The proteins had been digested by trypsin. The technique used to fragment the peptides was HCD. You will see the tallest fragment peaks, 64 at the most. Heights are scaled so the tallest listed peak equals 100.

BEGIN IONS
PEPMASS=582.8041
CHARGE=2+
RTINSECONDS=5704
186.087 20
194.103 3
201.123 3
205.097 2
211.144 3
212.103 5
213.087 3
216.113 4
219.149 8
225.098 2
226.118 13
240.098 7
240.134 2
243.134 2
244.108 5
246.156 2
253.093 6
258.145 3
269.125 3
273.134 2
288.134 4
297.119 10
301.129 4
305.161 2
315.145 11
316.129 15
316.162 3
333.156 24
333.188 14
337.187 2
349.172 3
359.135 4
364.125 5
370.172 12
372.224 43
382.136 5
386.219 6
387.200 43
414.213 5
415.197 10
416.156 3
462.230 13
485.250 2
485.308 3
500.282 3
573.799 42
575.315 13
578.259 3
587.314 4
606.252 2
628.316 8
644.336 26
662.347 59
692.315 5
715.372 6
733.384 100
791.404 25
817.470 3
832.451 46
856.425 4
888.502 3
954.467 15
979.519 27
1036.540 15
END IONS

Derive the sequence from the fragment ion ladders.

Precursor: m/z 582.8041; charge: 2+; neutral mass: 1163.594 Da.

Here is the y series, read from the C-terminus and starting from water plus a proton (19.018):
y2 246.156: +227.138 = a gap that could be A + R, or L/I + N, or Q + V
y3 333.188: +87.032 = S
y4 462.230: +129.042 = E
y5 575.315: +113.085 = L/I
y6 662.347: +87.032 = S
y7 733.384: +71.037 = A
y8 832.451: +99.067 = V
y9 979.519: +147.068 = F
y10 1036.540: +57.021 = G
Difference between MH+ and the last y ion: 128.06 = Q

b series from the N-terminal end, starting value H+ (1.007):
b2 186.087: +185.080 = a gap that could be A + N, or G + Q
b3 333.156: +147.069 = F

Putting the steps together: QGFVASLES<227.138>. This is not a full sequence. Read L as L or I.

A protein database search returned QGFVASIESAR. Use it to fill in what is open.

227.138 = AR (calculated 227.138)
Calculated mass 1163.593 Da; observed 1163.594 Da.

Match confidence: very strong, 99%
Fragment ions:
y7: 733.384
y6: 662.347
y8: 832.451
precursor-H2O^2: 573.799
y9: 979.519
y6-H2O: 644.336
b3: 333.156
b2: 186.087
b3-NH3: 316.129
y10: 1036.540
y3: 333.188
y4: 462.230
y5: 575.315
b3-H2O: 315.145
b4-NH3: 415.197
y7-H2O: 715.372
b4-H2O: 414.213
y3-NH3: 316.162
int. VAS: 258.145
int. SI: 201.123
a3: 305.161
int. VAS-H2O: 240.134
int. IE: 243.134
b5-H2O: 485.250
y2: 246.156
int. GF: 205.097